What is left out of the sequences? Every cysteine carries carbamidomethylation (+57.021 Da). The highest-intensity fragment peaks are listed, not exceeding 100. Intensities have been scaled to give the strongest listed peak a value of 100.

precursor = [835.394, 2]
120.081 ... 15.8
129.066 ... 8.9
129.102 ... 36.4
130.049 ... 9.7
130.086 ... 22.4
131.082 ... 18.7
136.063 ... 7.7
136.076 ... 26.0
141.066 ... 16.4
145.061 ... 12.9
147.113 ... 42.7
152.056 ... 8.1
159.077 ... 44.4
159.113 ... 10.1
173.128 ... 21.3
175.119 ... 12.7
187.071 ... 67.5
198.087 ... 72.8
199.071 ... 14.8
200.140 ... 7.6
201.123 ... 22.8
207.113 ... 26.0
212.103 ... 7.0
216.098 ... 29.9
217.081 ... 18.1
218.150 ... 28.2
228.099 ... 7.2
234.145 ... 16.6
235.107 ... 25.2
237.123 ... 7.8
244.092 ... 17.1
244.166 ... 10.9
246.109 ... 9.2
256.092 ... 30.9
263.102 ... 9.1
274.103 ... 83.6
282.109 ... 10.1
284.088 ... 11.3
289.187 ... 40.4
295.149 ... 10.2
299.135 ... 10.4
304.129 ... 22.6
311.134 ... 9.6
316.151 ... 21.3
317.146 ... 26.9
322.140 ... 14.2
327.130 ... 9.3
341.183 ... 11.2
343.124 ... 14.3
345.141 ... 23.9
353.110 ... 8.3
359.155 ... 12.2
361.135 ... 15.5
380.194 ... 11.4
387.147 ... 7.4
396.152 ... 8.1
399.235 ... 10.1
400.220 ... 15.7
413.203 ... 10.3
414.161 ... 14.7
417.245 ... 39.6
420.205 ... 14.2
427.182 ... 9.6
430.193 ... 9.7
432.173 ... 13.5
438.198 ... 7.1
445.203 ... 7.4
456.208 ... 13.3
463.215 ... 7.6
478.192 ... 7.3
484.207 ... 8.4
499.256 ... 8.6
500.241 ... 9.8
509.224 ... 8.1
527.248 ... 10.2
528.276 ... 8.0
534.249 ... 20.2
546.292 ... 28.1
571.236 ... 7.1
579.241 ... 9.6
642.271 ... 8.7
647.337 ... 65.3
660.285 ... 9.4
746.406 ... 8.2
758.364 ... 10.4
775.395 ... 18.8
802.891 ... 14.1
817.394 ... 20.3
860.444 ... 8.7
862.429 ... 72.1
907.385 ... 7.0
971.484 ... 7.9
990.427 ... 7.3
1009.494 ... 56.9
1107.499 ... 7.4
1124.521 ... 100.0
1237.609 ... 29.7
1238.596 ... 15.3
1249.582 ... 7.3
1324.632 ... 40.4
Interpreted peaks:
147.113 → y1 +K
218.150 → y2 +A
289.187 → y3 +A
417.245 → y4 +Q
546.292 → y5 +E
647.337 → y6 +T
775.395 → y7 +Q
862.429 → y8 +S
1009.494 → y9 +F
1124.521 → y10 +D
1237.609 → y11 +L
1324.632 → y12 +S
159.077 → b2 +AS
216.098 → b3 +G
345.141 → b4 +E
432.173 → b5 +S
660.285 → b7 +LD
129.102 → y1-H2O
130.086 → y1-NH3
200.140 → y2-H2O
201.123 → y2-NH3
399.235 → y4-H2O
400.220 → y4-NH3
528.276 → y5-H2O
758.364 → y7-NH3
1107.499 → y10-NH3
141.066 → b2-H2O
198.087 → b3-H2O
327.130 → b4-H2O
414.161 → b5-H2O
527.248 → b6-H2O
642.271 → b7-H2O
131.082 → a2
317.146 → a4
145.061 → int(SG)
187.071 → int(GE)
199.071 → int(ES-H2O)
217.081 → int(ES)
256.092 → int(SGE-H2O)
263.102 → int(DF)
274.103 → int(SGE)
316.151 → int(SLD)
359.155 → int(QTE)
361.135 → int(SGES)
430.193 → int(TEQA)
478.192 → int(DFSQ)
120.081 → imm. F
Likeliest peptide: ASGESLDFSQTEQAAK via the M+1 peak, 0.90
PTMs: none | Chemical formula: C69H109N19O29 | Explained intensity: 68% | Bond coverage: 14 of 15 | Measured neutral mass: 1668.773 Da (M+1 peak) | Residues the ladder does not order: A1-S2
Another precursor seems to contribute: AYSVNM[Oxidation]QNVLNADSK [z=2] - y2 234.145, b2 235.107, b3 322.140, y5 534.249, y7 746.406, y8 860.444, y11 1249.582

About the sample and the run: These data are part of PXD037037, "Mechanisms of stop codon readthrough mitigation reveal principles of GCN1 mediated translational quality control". Organisms in this study: Caenorhabditis elegans and Homo sapiens. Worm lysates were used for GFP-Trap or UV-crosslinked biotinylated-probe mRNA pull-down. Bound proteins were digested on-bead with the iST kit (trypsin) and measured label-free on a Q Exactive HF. Proteolysis: trypsin. Fragmentation was carried out by HCD, with Q Exactive HF as the instrument.